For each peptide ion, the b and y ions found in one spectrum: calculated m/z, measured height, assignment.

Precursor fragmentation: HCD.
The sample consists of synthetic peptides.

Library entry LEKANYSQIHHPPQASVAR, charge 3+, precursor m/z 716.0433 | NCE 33
175.119  38 (y1)
243.134  62 (b2)
246.156  7 (y2)
364.706  79 (y7++)
371.229  24 (b3)
413.233  416 (y8++)
432.257  8 (y4)
442.266  87 (b4)
481.762  104 (y9++)
503.294  19 (y5)
550.291  46 (y10++)
556.309  22 (b5)
592.807  27 (b10++)
606.833  9 (y11++)
631.352  24 (y6)
661.336  62 (b11++)
670.863  6 (y12++)
714.379  124 (y13++)
719.372  22 (b6)
728.405  136 (y7)
795.910  86 (y14++)
806.404  11 (b7)
825.458  1000 (y8)
852.932  195 (y15++)
888.450  323 (y16++)
934.463  20 (b8)
952.498  142 (y17++)
962.517  130 (y9)
1017.019  10 (y18++)
1047.547  27 (b9)
1099.576  56 (y10)
1184.606  87 (b10)
1212.660  9 (y11)
1321.665  33 (b11)

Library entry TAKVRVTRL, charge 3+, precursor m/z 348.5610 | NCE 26
132.102  13 (y1)
173.092  63 (b2)
278.682  8 (b5++)
322.714  14 (y5++)
372.248  184 (y6++)
389.251  14 (y3)
436.295  1000 (y7++)
471.814  882 (y8++)
488.319  25 (y4)

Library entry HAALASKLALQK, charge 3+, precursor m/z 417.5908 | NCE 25
147.113  573 (y1)
197.116  3 (b4++)
209.103  590 (b2)
230.150  3 (y4++)
232.634  23 (b5++)
275.171  170 (y2)
276.150  11 (b6++)
280.140  242 (b3)
286.692  154 (y5++)
340.198  116 (b7++)
350.739  174 (y6++)
388.255  246 (y3)
393.224  539 (b4)
394.255  206 (y7++)
396.740  365 (b8++)
429.774  109 (y8++)
432.259  383 (b9++)
459.293  951 (y4)
464.262  677 (b5)
486.316  101 (y9++)
488.801  315 (b10++)
521.835  358 (y10++)
551.294  482 (b6)
552.830  179 (b11++)
557.353  556 (y11++)
572.377  1000 (y5)
679.389  166 (b7)
700.472  99 (y6)
787.504  93 (y7)
792.473  17 (b8)
858.541  50 (y8)
863.510  21 (b9)
971.625  12 (y9)
976.594  13 (b10)

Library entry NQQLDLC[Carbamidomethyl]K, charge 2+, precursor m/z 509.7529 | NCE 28
147.113  180 (y1)
243.109  581 (b2)
307.143  311 (y2)
371.167  189 (b3)
388.702  17 (y6++)
420.228  302 (y3)
452.731  93 (y7++)
535.254  542 (y4)
599.278  26 (b5)
648.339  751 (y5)
776.397  1000 (y6)

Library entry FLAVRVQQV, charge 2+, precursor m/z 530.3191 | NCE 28
118.086  18 (y1)
246.145  49 (y2)
261.160  305 (b2)
332.197  83 (b3)
343.721  1 (b6++)
374.203  8 (y3)
400.243  4 (y7++)
407.750  11 (b7++)
431.265  8 (b4)
456.785  10 (y8++)
471.780  30 (b8++)
473.272  13 (y4)
587.366  41 (b5)
629.373  99 (y5)
686.435  32 (b6)
728.441  163 (y6)
799.478  1000 (y7)
814.493  159 (b7)
912.562  96 (y8)
942.552  44 (b8)

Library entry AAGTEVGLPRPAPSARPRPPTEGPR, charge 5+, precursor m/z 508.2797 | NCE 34
143.081  935 (b2)
175.119  326 (y1)
200.103  118 (b3)
272.172  51 (y2)
329.193  345 (y3)
377.198  132 (y7++)
411.899  50 (y11+++)
458.236  124 (y4)
473.260  233 (y13+++)
503.775  226 (y9++)
529.290  147 (y15+++)
560.809  377 (b12++)
581.324  94 (y16+++)
581.826  51 (y10++)
617.344  1000 (y11++)
651.369  103 (y18+++)
670.377  819 (y19+++)
703.399  444 (y20+++)
709.387  83 (y13++)
746.414  380 (y21+++)
753.389  82 (y7)
793.432  88 (y15++)
799.103  102 (y23+++)

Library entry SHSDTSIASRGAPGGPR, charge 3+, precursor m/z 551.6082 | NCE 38
175.119  47 (y1)
225.098  584 (b2)
242.137  14 (y5++)
272.172  22 (y2)
312.130  36 (b3)
329.193  3 (y3)
384.217  6 (y8++)
386.215  6 (y4)
427.157  15 (b4)
427.733  6 (y9++)
463.252  37 (y10++)
483.267  86 (y5)
519.794  38 (y11++)
550.260  5 (b11++)
554.305  24 (y6)
563.310  66 (y12++)
611.326  102 (y7)
613.834  428 (y13++)
615.237  6 (b6)
671.347  265 (y14++)
691.326  5 (b15++)
714.863  1000 (y15++)
783.393  5 (y16++)
854.459  4 (y9)
925.496  4 (y10)

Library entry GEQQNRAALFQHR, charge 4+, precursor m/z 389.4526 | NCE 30
156.593  72 (y2++)
175.119  463 (y1)
187.071  302 (b2)
220.622  15 (y3++)
294.156  230 (y4++)
312.178  527 (y2)
315.130  17 (b3)
333.526  15 (y8+++)
350.698  150 (y5++)
371.541  67 (y9+++)
386.217  22 (y6++)
414.227  28 (y10+++)
421.735  17 (y7++)
440.236  736 (y3)
499.786  43 (y8++)
556.807  309 (y9++)
587.305  1000 (y4)
620.837  205 (y10++)
700.389  284 (y5)
771.426  55 (y6)
842.463  27 (y7)

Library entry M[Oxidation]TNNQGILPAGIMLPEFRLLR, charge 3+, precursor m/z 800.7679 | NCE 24
175.119  39 (y1)
249.090  194 (b2)
363.133  67 (b3)
465.780  48 (y7++)
477.176  91 (b4)
522.322  26 (y8++)
605.235  239 (b5)
644.384  25 (y10++)
662.256  39 (b6)
756.940  622 (y13++)
775.340  34 (b7)
813.482  703 (y14++)
870.024  189 (y15++)
898.534  1000 (y16++)
962.564  285 (y17++)
1019.585  303 (y18++)
1076.607  265 (y19++)
1127.130  47 (y20++)

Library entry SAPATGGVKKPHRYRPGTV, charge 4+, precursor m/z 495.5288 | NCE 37
110.071  42 (imm. H)
118.086  83 (y1)
159.076  407 (b2)
327.166  23 (b4)
373.208  40 (y4)
404.232  22 (y10+++)
446.930  34 (y11+++)
493.270  60 (y8++)
498.960  49 (y13+++)
517.967  293 (y14+++)
541.796  815 (y9++)
551.650  781 (y15+++)
568.653  41 (b16+++)
575.329  720 (y16+++)
605.844  410 (y10++)
607.680  253 (y17+++)
669.891  589 (y11++)
692.373  66 (y6)
719.425  80 (y12++)
747.936  237 (y13++)
769.420  37 (b9)
776.447  908 (y14++)
826.971  1000 (y15++)
862.489  671 (y16++)
1082.585  25 (y9)

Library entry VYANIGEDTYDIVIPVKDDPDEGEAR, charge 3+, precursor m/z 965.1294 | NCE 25
175.119  12 (y1)
246.156  22 (y2)
263.139  235 (b2)
334.176  94 (b3)
432.220  14 (y4)
448.219  165 (b4)
561.263  37 (y5)
561.303  158 (b5)
566.249  18 (y10++)
618.325  9 (b6)
664.310  207 (y12++)
720.852  49 (y13++)
747.367  12 (b7)
770.386  25 (y14++)
773.342  157 (y7)
826.928  29 (y15++)
862.394  13 (b8)
884.442  44 (y16++)
888.369  28 (y8)
965.973  188 (y17++)
1003.396  17 (y9)
1016.497  63 (y18++)
1061.023  5 (b19++)
1074.011  150 (y19++)
1131.491  13 (y10)
1138.532  130 (y20++)
1167.043  1000 (y21++)
1167.063  1000 (b21++)
1223.585  184 (y22++)
1230.560  8 (y11)
1241.532  8 (b11)
1280.606  132 (y23++)
1316.125  210 (y24++)
1327.612  146 (y12)
1354.616  10 (b12)
1397.656  12 (y25++)
1440.697  23 (y13)
1539.765  14 (y14)
1566.769  9 (b14)
1652.849  6 (y15)

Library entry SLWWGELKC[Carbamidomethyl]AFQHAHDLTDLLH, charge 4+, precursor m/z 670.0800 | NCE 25
156.077  329 (y1)
201.123  241 (b2)
269.161  34 (y2)
382.245  23 (y3)
387.203  123 (b3)
482.248  16 (y8++)
497.272  10 (y4)
517.767  14 (y9++)
573.282  23 (b4)
586.296  29 (y10++)
598.320  25 (y5)
602.630  11 (y15+++)
616.300  137 (b10++)
640.325  51 (y16+++)
650.326  9 (y11++)
683.339  17 (y17+++)
694.000  12 (b17+++)
702.346  458 (y18+++)
711.404  20 (y6)
723.860  35 (y12++)
759.378  62 (y13++)
764.372  635 (y19+++)
766.025  67 (b19+++)
826.399  1000 (y20+++)
839.394  71 (y14++)
872.430  14 (b7)
903.441  28 (y15++)
959.983  19 (y16++)
963.489  27 (y8)
1034.526  10 (y9)
1040.497  43 (b17++)
1053.015  49 (y18++)
1091.020  9 (b18++)
1148.534  12 (b19++)
1171.585  11 (y10)
1205.076  9 (b20++)

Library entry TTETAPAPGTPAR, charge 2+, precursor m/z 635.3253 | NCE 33
175.119  12 (y1)
203.103  88 (b2)
299.669  49 (y6++)
332.145  50 (b3)
335.188  12 (y7++)
343.209  40 (y3)
383.714  46 (y8++)
419.233  11 (y9++)
433.193  45 (b4)
501.278  11 (y5)
504.230  24 (b5)
598.331  186 (y6)
669.368  49 (y7)
672.320  8 (b7)
766.421  1000 (y8)
837.458  115 (y9)
938.505  117 (y10)
1067.548  59 (y11)